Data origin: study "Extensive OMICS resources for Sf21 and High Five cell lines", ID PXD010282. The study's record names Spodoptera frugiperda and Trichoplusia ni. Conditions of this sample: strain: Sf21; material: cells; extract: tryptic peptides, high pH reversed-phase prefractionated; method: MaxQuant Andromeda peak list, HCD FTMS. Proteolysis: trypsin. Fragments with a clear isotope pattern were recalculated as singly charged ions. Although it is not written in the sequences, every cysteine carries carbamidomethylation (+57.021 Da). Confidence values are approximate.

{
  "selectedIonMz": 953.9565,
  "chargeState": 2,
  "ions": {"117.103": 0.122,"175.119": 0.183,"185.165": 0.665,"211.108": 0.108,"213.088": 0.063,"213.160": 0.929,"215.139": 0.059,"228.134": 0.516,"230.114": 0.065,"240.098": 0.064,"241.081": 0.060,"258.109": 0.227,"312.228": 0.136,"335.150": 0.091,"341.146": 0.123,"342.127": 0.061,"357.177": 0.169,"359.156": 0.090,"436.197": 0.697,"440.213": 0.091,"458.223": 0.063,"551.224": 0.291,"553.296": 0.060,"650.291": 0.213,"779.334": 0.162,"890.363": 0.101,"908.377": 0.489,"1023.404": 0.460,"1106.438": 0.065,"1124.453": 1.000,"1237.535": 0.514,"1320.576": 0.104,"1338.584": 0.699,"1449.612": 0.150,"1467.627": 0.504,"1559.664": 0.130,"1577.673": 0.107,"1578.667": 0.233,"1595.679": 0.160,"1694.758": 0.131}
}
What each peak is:
mz,ion
175.119,y1
335.150,y2
436.197,y3
551.224,y4
650.291,y5
779.334,y6
908.377,y7
1023.404,y8
1124.453,y9
1237.535,y10
1338.584,y11
1467.627,y12
1595.679,y13
1694.758,y14
213.160,b2
312.228,b3
890.363,y7-H2O
1106.438,y9-H2O
1320.576,y11-H2O
1449.612,y12-H2O
1577.673,y13-H2O
1578.667,y13-NH3
185.165,a2
215.139,int. TL
228.134,int. VQ
230.114,int. QE-CO
240.098,int. QE-H2O
258.109,int. QE
341.146,int. QET-H2O
357.177,int. VQE
359.156,int. QET
458.223,int. VQET
Peptide: LVVQETLTDEEVDTCR
Estimated confidence: 99%
Not ruled out: n/a
Formula: C78H131N21O32S
Share of listed intensity explained: 93%